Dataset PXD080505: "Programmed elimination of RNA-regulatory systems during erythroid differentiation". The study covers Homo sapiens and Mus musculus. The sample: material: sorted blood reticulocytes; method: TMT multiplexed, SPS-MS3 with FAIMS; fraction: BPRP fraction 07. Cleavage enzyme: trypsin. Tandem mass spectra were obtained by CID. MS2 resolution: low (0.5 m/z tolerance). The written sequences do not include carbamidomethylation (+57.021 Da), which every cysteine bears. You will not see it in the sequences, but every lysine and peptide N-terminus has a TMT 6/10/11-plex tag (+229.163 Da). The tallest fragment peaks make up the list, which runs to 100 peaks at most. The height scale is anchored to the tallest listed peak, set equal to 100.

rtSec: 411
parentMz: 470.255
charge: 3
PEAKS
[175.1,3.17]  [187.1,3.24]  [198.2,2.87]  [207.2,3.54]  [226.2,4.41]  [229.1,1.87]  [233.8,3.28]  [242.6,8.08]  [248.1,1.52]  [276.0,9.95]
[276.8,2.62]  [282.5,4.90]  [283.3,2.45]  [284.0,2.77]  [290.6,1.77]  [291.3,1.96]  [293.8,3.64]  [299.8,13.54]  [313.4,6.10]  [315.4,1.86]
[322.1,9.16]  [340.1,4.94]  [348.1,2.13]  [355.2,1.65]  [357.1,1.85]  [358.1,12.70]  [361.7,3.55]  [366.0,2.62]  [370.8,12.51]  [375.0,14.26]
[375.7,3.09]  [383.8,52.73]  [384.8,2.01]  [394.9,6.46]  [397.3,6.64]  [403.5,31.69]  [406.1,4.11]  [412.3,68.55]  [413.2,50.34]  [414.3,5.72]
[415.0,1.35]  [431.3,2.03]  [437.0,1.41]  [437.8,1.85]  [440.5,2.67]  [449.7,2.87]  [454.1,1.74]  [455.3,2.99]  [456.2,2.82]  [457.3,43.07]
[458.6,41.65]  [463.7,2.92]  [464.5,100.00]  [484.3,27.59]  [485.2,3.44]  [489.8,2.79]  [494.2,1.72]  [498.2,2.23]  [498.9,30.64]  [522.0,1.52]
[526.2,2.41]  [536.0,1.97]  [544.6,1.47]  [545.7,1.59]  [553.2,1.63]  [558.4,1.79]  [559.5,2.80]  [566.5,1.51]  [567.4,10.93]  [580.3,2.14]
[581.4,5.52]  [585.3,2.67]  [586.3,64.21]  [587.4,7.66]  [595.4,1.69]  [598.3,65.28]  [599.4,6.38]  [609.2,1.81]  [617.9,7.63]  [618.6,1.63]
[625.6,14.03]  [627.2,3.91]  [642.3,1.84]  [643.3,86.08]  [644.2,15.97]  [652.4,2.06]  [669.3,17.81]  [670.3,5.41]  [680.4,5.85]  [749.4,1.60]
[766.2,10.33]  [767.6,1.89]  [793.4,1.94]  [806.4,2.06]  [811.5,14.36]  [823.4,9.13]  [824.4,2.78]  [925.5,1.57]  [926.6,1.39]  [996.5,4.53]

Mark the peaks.
175.1 y1; 276.0 y2; 413.2 y3; 484.3 y4; 242.6 y4++; 598.3 y5; 299.8 y5++; 669.3 y6; 766.2 y7; 383.8 y7++; 823.4 y8; 412.3 y8++; 526.2 y10++; 358.1 b1; 457.3 b2; 586.3 b3; 643.3 b4; 322.1 b4++; 370.8 b5++; 811.5 b6; 996.5 b8; 498.9 b8++; 567.4 b9++; 617.9 b10++; 580.3 y5-H2O; 464.5 precursor-H2O+++; 414.3 y3 M+1; 485.2 y4 M+1; 587.4 b3 M+1; 599.4 y5 M+1; 644.2 b4 M+1; 670.3 y6 M+1; 824.4 y8 M+1

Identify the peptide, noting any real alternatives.
QVEGPANAHTR (very strong)